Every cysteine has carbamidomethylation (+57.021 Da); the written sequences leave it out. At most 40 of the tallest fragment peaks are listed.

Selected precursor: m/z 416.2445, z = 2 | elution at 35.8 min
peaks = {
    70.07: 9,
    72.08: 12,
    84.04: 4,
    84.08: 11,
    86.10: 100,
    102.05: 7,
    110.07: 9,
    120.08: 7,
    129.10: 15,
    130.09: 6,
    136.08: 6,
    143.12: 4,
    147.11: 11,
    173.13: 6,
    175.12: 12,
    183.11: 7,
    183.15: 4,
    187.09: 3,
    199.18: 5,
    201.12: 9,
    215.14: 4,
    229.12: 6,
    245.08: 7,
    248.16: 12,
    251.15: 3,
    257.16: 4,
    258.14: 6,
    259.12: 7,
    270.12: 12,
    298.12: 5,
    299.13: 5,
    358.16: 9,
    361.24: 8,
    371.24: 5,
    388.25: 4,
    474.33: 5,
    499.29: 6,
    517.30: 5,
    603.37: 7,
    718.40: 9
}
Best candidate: LDEILTK
ID confidence: 0.99
Alternatives: none in contention
Modified residues: none; Elemental formula: C37H66N8O13; Calculated monoisotopic mass: 830.4749 Da; Intensity explained: 61%; Taxon: Schistosoma mansoni
Annotated peaks: y_1 (147.11), y_2 (248.16), y_3 (361.24), y_4 (474.33), y_5 (603.37), y_6 (718.40), b_2 (229.12), b_3 (358.16), y_1-H2O (129.10), y_1-NH3 (130.09), a_2 (201.12), internal LT (215.14), internal DE (245.08), E-H2O immonium (84.04), K-NH3 immonium (84.08), L/I immonium (86.10), E immonium (102.05)

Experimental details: In terms of species, the sample is from Schistosoma mansoni. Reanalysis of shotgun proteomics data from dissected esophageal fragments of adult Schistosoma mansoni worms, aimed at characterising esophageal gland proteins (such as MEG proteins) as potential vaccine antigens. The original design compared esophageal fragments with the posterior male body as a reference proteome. The sample: material: esophageal fragment of adult worm; time: adult, 45 days after mouse infection. The digesting enzyme was trypsin. Acquired on Q Exactive HF.